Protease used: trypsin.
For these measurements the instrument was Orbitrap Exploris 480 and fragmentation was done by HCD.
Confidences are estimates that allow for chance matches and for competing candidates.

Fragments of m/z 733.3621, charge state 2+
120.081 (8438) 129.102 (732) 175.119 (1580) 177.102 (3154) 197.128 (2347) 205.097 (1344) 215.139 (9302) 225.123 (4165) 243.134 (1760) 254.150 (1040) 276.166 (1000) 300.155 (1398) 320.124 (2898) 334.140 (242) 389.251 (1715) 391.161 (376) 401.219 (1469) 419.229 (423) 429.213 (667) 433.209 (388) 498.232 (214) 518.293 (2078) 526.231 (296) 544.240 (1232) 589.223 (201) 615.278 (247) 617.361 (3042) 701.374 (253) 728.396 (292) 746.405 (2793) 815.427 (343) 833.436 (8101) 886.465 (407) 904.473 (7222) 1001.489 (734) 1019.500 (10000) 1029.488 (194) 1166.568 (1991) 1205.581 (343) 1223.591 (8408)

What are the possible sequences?
- ELGFDASEVELTR 99%

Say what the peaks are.
1019.500: y9
215.139: a2
120.081: imm(F)
1223.591: y11
833.436: y7
904.473: y8
225.123: b2-H2O
177.102: internal-GF-CO
617.361: y5
320.124: internal-GFD
746.405: y6
518.293: y4
1166.568: y10
243.134: b2
389.251: y3
175.119: y1
300.155: b3
205.097: internal-GF
544.240: b5-H2O
276.166: y2
1001.489: y9-H2O
429.213: b4-H2O
886.465: y8-H2O
433.209: internal-LGFD
391.161: internal-GFDA
815.427: y7-H2O
1205.581: y11-H2O
728.396: y6-H2O
615.278: b6-H2O
334.140: internal-FDA

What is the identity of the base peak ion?
m/z 1019.500 = y9; the last 9 residues (DASEVELTR), charge 1+.

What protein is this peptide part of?
CCN family member 1 (CCN1, O00622), residues 182 to 194.

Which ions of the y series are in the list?
y1, y2, y3, y4, y5, y6, y7, y8, y9, y10 and y11.

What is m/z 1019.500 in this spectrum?
The m/z 1019.500 peak is y9, meaning the last 9 residues (DASEVELTR), charge 1+.